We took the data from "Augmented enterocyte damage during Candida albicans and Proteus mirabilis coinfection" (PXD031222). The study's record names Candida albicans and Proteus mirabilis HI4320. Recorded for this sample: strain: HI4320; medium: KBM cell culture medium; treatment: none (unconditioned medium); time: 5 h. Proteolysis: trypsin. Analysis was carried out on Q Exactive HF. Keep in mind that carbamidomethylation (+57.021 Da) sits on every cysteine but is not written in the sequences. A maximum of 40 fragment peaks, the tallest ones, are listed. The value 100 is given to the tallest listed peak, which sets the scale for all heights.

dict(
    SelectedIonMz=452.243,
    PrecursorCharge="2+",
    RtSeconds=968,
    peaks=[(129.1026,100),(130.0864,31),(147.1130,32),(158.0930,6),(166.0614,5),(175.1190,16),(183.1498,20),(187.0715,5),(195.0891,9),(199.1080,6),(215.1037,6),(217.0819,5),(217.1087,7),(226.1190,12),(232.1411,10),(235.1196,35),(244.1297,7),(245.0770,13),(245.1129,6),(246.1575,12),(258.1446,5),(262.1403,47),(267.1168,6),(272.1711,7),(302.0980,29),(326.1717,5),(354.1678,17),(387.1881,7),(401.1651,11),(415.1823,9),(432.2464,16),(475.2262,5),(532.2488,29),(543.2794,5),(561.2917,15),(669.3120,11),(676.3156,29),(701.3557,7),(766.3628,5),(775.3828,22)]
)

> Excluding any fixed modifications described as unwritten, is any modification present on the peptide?
Nope.

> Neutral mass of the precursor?
902.471 Da, found by subtracting 1.00728 from the m/z and multiplying the difference by 2.

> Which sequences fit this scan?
{"KVDEGIDK": "very strong, 99%"}

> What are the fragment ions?
129.1026 [y1-18], 130.0864 [y1-17], 147.1130 [y1], 244.1297 [y2-18], 245.1129 [y2-17], 262.1403 [y2], 302.0980 [internal DEG], 326.1717 [b3-17], 401.1651 [internal VDEG], 415.1823 [internal DEGI], 432.2464 [y4], 543.2794 [y5-18], 561.2917 [y5], 676.3156 [y6], 775.3828 [y7]

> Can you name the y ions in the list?
y1, y2, y4, y5, y6 and y7.

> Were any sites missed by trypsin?
Uncut after K1; total 1.

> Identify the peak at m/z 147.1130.
m/z 147.1130, ion y1, the last residue (K), charge 1+.

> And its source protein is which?
Lipoprotein (PMI0250, B4EUI6, Proteus mirabilis), residues 37 to 44.